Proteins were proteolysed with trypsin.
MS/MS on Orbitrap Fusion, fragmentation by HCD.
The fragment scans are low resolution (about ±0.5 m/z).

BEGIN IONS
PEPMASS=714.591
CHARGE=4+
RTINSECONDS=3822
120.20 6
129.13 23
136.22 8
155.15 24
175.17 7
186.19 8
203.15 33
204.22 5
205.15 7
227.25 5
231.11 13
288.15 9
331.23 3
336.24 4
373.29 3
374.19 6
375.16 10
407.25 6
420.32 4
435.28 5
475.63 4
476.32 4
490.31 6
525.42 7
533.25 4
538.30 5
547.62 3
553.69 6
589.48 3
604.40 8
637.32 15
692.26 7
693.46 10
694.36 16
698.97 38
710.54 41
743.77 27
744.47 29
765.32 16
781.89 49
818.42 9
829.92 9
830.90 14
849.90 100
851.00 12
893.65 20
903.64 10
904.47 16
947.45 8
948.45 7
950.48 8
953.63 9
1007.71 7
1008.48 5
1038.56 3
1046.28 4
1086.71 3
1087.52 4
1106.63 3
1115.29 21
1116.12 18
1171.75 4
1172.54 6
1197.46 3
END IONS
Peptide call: MRFGIDM[Oxidation]NTDHTLEEVGKQFDVTR, probability 90%; else M[Oxidation]RFGIDMNTDHTLEEVGKQFDVTR, probability 5%
Localization is not certain.
Chemical formula: C121H191N35O41S2
Calculated mass: 2854.3378 Da
Share of listed intensity explained: 18%
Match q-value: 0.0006
Precursor neutral mass: 2854.335 Da
Stretches of unproven order: M1-R2, G4-D10, H11-E15, V22-T23
Ion assignments (best match):
120.20,imm. F
175.17,y(1)
288.15,b(2)
375.16,y(3)
407.25,a(3)
435.28,b(3)
490.31,y(4)
525.42,y(9)²⁺
637.32,y(5)
765.32,y(6)
829.92,y(14)²⁺
893.65,y(7)
950.48,y(8)
953.63,b(16)²⁺
1046.28,b(18)²⁺
1197.46,b(10)